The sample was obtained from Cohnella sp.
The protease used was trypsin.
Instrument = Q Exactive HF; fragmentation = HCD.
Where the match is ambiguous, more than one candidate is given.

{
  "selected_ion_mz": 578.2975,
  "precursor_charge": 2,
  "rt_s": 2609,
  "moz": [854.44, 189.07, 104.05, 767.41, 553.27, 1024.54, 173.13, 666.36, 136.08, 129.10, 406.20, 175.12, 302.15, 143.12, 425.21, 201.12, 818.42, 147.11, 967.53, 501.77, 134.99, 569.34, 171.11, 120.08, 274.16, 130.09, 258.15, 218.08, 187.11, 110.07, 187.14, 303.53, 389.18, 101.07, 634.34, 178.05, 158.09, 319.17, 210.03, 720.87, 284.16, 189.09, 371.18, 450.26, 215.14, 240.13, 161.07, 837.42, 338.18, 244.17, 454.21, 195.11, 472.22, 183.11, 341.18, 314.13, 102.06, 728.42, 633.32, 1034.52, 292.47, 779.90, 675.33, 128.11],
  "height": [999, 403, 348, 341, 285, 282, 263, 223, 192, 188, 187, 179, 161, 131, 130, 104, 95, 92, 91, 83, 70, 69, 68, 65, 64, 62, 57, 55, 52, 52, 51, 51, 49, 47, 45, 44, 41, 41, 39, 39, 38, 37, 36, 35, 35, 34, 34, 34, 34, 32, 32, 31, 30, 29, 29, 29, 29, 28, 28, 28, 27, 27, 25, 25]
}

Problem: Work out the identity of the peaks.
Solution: 854.44 = y7, 189.07 = b2, 104.05 = imm. M, 767.41 = y6, 553.27 = y4, 1024.54 = y9, 173.13 = int(IS-CO), 666.36 = y5, 136.08 = imm. Y, 175.12 = y1, 302.15 = b3, 143.12 = int(GI-CO), 425.21 = y3, 201.12 = int(IS), 818.42 = b8, 967.53 = y8, 171.11 = int(GI), 274.16 = a3, 258.15 = int(GIS), 187.14 = int(TI-CO), 389.18 = b4, 101.07 = imm. Q, 158.09 = y1-NH3, 189.09 = int(ST), 371.18 = b4-H2O, 215.14 = int(TI), 240.13 = int(GIS-H2O), 161.07 = a2, 837.42 = y7-NH3, 338.18 = y2, 472.22 = b5-H2O, 183.11 = int(IS-H2O)

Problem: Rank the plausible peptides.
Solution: MGISTIQSYR
Certainty: secure

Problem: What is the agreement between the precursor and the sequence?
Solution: Taking 578.2950 as the calculated m/z, the error equals +4.4 ppm.

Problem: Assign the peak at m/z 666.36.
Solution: Peak m/z 666.36 -> y5: the last 5 residues (IQSYR), charge 1+.

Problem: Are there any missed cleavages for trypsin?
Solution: No, none.

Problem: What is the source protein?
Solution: Glutamate synthase (Ferredoxin) (DFP98_10525, A0A3D9KFW2, Cohnella phaseoli), residues 737 to 746 (shared; other genes: 1).